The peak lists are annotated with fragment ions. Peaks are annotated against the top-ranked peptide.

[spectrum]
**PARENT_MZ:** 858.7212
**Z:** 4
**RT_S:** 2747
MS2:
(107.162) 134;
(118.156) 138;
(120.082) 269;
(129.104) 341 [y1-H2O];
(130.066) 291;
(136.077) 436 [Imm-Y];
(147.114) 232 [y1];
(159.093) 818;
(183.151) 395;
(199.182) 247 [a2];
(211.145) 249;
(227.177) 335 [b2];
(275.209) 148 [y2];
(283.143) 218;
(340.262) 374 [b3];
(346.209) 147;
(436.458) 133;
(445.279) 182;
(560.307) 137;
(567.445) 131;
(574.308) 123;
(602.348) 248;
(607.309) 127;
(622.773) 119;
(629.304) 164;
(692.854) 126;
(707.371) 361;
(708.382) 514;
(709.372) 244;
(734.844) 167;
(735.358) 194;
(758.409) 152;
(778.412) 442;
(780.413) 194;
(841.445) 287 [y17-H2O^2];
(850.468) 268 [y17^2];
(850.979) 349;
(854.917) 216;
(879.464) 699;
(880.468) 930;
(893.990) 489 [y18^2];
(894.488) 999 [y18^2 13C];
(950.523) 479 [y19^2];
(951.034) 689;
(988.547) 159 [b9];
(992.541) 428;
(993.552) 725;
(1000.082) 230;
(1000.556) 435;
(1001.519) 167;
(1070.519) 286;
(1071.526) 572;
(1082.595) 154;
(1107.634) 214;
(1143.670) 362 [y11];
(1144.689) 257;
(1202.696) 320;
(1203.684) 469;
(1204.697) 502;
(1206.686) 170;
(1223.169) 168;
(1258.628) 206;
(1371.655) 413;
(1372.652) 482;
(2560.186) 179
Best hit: ILLVANYNSPGQYVLSGEAEAVEAAAALVKDKK
Conf.: 0.90
Other candidates: nothing close
PTMs: none
Theoretical neutral mass: 3430.8348 Da
Error: +6.1 ppm
Backbone bonds with an ion: 9 of 32
Residues whose order the peaks leave open: V4-S9, P10-V14, G17-V22, E23-D31
Probably co-isolated: KYDLSFSTGAWNPLLTAFDVQAK (3+, m/z 858.11): y3 346.209, y4 445.279, y5 560.307, b5 607.309, y6 707.371, y7 778.412, y8 879.464, y9 992.541, b10 1070.519

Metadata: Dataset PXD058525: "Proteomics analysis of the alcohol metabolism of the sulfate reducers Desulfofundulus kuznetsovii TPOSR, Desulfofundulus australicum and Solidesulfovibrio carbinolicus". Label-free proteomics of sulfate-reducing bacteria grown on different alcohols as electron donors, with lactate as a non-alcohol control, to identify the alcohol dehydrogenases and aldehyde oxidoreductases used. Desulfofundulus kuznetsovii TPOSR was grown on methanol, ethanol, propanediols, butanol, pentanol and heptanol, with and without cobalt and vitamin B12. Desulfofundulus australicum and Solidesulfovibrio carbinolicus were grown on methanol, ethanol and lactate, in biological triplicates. Sample conditions: material: cells; genotype: wild type; treatment: electron donor: ethanol; dose: 20 mM; medium: sulfate basal medium with cobalt and vitamin B12; time: mid-exponential phase. Protein cleavage by trypsin. Measured on Orbitrap Exploris 480 (HCD).